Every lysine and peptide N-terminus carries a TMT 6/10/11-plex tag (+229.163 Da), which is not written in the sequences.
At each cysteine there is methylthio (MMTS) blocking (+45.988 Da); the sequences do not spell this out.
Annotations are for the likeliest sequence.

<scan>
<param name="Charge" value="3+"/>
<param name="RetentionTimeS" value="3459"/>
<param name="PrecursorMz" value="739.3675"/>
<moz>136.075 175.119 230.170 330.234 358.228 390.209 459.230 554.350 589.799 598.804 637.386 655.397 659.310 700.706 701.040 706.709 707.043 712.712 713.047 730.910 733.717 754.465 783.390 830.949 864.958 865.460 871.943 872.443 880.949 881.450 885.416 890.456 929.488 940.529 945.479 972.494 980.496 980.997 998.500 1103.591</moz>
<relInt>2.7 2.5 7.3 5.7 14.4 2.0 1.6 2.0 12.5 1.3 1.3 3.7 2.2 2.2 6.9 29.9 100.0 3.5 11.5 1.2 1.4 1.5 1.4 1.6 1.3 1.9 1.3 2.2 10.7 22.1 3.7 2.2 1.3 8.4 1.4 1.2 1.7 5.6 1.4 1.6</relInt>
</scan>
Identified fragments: 175.12: y1, 390.21: y3, 358.23: b1, 554.35: b3, 655.40: b4, 754.47: b5, 940.53: b7, 1103.59: b8, 459.23: y4-98, 659.31: y6-98, 589.80: y10-98^2+, 880.95: y16-98^2+, 637.39: b4-18, 864.96: b14-98^2+, 330.23: a1, 706.71: parent-98^3+, 136.08: Y immonium, 230.17: cleaved tag, 865.46: b14-98^2+ 13C, 881.45: y16-98^2+ 13C
Hits:
- QPVTVADYISRAES(ph)QSR | probable, 95%
Explained intensity: 47% | Bonds covered: 8 of 16 | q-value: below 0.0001 | Observed mass: 2215.081 Da | Stretches of unproven order: P2-V3, A6-D7, I9-S14, Q15-S16

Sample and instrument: The sample was taken from Mus musculus. Experimental condition: strain: C57BL/6J; material: quadriceps muscle; extract: TiO2 phosphopeptide enrichment (acetyl-lysine flow-through); sex: female; mixed groups: young, aged, aged + Corylin, pooled reference. The peptides come from proteins digested with trypsin. The peptides were measured on Orbitrap Fusion Lumos.